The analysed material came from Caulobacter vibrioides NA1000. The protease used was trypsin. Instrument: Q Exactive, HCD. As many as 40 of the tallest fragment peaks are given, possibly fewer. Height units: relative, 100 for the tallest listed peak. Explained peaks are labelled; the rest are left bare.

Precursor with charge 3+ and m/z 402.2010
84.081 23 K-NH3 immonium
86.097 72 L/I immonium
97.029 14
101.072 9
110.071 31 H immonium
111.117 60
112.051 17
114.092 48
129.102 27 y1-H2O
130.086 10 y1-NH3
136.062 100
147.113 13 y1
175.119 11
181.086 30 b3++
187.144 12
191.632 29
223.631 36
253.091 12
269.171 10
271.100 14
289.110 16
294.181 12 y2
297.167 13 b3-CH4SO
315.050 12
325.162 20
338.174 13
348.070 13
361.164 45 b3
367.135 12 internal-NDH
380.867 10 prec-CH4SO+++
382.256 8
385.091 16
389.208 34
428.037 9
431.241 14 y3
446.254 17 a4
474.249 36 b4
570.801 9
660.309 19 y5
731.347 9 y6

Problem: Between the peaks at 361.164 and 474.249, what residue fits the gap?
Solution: The two peaks differ by 113.085; this matches leucine or isoleucine (L/I), residue mass 113.084.

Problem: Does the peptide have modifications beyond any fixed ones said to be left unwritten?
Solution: Yes, the peptide is modified: oxidation on M3.

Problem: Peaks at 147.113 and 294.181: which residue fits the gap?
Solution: The interval measures 147.068 and matches phenylalanine (F), residue mass 147.068.

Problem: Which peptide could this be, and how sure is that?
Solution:
* RGM(ox)IANDHFK (0.99)

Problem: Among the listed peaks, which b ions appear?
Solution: b3 and b4.

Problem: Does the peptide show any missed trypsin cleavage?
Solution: Cleavage was missed after R1, for a total of 1.

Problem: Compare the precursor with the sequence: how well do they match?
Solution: From the calculated m/z, 402.2012, an error of -0.6 ppm follows.

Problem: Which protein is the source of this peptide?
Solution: Dihydrolipoyl dehydrogenase (CCNA_00346, A0A0H3C3C8), residues 293 to 302.